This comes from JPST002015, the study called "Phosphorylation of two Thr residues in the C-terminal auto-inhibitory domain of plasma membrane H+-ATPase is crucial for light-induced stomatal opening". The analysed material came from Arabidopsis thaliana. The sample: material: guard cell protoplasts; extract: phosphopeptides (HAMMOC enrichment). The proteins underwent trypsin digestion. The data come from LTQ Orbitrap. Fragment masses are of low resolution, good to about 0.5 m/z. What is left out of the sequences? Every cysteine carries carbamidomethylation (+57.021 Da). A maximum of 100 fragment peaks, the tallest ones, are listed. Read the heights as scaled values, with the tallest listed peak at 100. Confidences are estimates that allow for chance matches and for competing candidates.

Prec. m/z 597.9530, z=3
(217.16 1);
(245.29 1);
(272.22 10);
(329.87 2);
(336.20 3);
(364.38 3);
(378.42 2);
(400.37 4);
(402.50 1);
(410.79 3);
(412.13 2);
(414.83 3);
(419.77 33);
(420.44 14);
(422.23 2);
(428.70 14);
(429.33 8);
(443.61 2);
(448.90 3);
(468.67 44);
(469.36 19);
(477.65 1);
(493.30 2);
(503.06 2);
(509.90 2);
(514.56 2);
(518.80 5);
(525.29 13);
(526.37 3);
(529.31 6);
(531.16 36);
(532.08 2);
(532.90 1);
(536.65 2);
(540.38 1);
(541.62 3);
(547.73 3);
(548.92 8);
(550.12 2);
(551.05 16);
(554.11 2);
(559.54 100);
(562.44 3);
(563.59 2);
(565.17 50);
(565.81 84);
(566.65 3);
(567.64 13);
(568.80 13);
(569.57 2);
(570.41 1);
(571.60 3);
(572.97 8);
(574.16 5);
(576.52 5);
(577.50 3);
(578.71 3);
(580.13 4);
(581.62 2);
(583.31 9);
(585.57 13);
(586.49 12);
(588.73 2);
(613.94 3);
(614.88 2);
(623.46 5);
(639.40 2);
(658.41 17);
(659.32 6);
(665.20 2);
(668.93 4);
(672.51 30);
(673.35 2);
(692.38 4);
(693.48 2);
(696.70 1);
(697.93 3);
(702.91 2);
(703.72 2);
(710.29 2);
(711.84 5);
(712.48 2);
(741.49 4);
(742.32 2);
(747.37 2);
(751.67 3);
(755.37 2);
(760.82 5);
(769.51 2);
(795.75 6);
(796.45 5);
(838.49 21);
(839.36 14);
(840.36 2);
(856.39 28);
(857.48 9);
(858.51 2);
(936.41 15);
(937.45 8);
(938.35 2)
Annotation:
m/z 272.22: y2+ +PR
m/z 525.29: y5+ +GPV
m/z 692.38: y6+ +S[+79.9663]
m/z 936.41: y8+ +PF
m/z 468.67: y8++
m/z 567.64: y10++ +PT
m/z 529.31: b4+
m/z 658.41: b5+ +E
m/z 755.37: b6+ +P
m/z 856.39: b7+ +T
m/z 428.70: b7++
m/z 551.05: b9++ +PF
m/z 518.80: y10-H3PO4++
m/z 583.31: y11-H3PO4++
m/z 585.57: b10-H3PO4++
m/z 613.94: b11-H3PO4++
m/z 419.77: y8-H3PO4++ or b7-H2O++
m/z 838.49: y8-H3PO4+ or b7-H2O+
m/z 565.17: p-H3PO4+++
m/z 526.37: y5+ M+1
m/z 659.32: b5+ M+1
m/z 693.48: y6+ M+1
m/z 857.48: b7+ M+1
m/z 937.45: y8+ M+1
Best hit: RKDEEPTPFS[+79.9663]GPVPR
Estimated probability: 0.99
Next best: -
PTMs: phosphorylation on S10
Elemental formula: C75H119N22O27P
Monoisotopic mass: 1790.8353 Da
Explained intensity: 40%
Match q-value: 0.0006
Organism: Arabidopsis thaliana
Measured neutral mass: 1790.837 Da
Residues the ladder does not order: R1-E4, P8-F9, G11-V13, P14-R15